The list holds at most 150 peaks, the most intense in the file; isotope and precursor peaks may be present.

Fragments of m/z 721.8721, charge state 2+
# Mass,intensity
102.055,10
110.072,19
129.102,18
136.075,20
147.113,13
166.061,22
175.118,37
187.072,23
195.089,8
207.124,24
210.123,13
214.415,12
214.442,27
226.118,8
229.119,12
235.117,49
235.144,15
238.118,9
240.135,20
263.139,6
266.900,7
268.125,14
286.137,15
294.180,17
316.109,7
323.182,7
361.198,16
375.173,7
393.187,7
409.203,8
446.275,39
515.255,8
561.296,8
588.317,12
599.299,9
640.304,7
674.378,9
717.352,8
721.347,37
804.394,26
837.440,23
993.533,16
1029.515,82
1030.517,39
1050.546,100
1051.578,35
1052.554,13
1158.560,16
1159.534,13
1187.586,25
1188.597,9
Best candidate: GTPHGGVYLDIASR
Conf.: 0.99
Mods: none
Elemental formula: C63H99N19O20
Precursor error: -1.2 ppm
Share of listed intensity explained: 29%
Cleavages seen: 7 of 13
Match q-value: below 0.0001
Precursor neutral mass: 1441.730 Da
Identified fragments:
110.07  imm H
136.08  imm Y
175.12  y1
238.12  b3-H2O
375.17  b4-H2O
393.19  b4
446.28  y4
561.30  y5
674.38  y6
837.44  y7
993.53  y9
1050.55  y10

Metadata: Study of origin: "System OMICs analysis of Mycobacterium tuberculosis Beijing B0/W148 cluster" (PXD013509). The specimen is from Mycobacterium tuberculosis. Conditions of this sample: material: cells; medium: Middlebrook 7H9 with OADC; extract: whole-cell lysate, in-gel trypsin digest. The proteins had been digested by trypsin. Source instrument: Q Exactive.